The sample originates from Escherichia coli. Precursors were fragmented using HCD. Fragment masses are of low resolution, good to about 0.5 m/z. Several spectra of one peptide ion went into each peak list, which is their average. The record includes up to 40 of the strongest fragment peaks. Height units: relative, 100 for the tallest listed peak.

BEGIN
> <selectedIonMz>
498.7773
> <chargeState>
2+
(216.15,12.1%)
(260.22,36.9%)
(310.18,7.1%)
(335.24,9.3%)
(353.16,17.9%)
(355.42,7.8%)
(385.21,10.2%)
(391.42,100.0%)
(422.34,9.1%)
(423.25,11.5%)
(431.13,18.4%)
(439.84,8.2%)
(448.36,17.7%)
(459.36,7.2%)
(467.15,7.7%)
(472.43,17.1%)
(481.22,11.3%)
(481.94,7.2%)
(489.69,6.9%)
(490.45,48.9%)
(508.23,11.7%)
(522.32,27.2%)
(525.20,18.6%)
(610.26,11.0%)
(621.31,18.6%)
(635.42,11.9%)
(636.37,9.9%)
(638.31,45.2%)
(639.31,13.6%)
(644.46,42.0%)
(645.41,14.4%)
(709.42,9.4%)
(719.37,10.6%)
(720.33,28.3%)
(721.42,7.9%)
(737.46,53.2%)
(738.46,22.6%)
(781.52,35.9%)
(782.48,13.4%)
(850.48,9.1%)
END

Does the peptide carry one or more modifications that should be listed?
None to report.

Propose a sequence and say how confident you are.
1. TNHGDIVIK	almost certain, 99%

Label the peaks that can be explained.
216.15 = b2; 260.22 = y2; 335.24 = b3-H2O; 353.16 = b3; 391.42 = y7^2; 448.36 = y8^2; 472.43 = y4; 489.69 = precursor-H2O^2; 508.23 = b5-NH3; 525.20 = b5; 621.31 = b6-NH3; 638.31 = b6; 639.31 = b6 iso1; 644.46 = y6; 645.41 = y6 iso1; 709.42 = a7; 719.37 = b7-H2O; 720.33 = b7-NH3; 721.42 = b7-NH3 iso1; 737.46 = b7; 738.46 = b7 iso1; 781.52 = y7; 782.48 = y7 iso1; 850.48 = b8

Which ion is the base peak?
m/z 391.42 is identified as y7^2, representing the last 7 residues (HGDIVIK), charge 2+.